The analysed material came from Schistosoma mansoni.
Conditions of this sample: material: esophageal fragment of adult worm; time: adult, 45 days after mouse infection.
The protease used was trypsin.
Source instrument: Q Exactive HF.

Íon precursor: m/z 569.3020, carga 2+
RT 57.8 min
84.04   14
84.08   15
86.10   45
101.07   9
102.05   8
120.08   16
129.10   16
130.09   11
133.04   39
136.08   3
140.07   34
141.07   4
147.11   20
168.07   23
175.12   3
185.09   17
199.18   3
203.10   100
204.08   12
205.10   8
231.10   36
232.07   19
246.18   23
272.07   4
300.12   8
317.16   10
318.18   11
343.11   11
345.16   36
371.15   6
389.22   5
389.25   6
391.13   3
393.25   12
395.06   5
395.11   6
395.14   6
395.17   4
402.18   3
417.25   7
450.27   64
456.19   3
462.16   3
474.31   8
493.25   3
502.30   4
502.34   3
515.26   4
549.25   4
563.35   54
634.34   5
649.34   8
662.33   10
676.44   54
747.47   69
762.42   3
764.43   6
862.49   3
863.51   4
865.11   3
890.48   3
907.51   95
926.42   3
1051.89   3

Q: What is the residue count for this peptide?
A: Its length is 10 residues.

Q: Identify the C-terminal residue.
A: The residue is lysine (K).

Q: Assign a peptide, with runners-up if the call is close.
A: {"TEC[Carbamidomethyl]ALLGFVK": "confident, 99%"}

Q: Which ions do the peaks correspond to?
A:
| m/z | ion |
|---|---|
| 84.04 | imm. E-H2O |
| 84.08 | imm. K-NH3 |
| 86.10 | imm. L/I |
| 102.05 | imm. E |
| 120.08 | imm. F |
| 129.10 | y_1-H2O+ |
| 130.09 | y_1-NH3+ |
| 133.04 | imm. C(cam) |
| 147.11 | y_1+ |
| 203.10 | a_2+ |
| 204.08 | int. C[Carbamidomethyl]A-CO |
| 205.10 | int. GF |
| 231.10 | b_2+ |
| 232.07 | int. C[Carbamidomethyl]A |
| 246.18 | y_2+ |
| 318.18 | int. LGF |
| 345.16 | int. C[Carbamidomethyl]AL |
| 391.13 | b_3+ |
| 393.25 | y_3+ |
| 417.25 | int. LGFV |
| 450.27 | y_4+ |
| 462.16 | b_4+ |
| 563.35 | y_5+ |
| 676.44 | y_6+ |
| 747.47 | y_7+ |
| 890.48 | y_8-NH3+ |
| 907.51 | y_8+ |

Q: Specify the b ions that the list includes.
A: b2, b3 and b4.

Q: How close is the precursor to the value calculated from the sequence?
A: Computed m/z 569.3023, giving -0.5 ppm error.

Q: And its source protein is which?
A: Calcium-transporting ATPase (A0A5K4F3X6), residues 532 to 541; the same sequence is also encoded elsewhere (other genes: 2).

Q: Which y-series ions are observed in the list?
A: y1, y2, y3, y4, y5, y6, y7 and y8.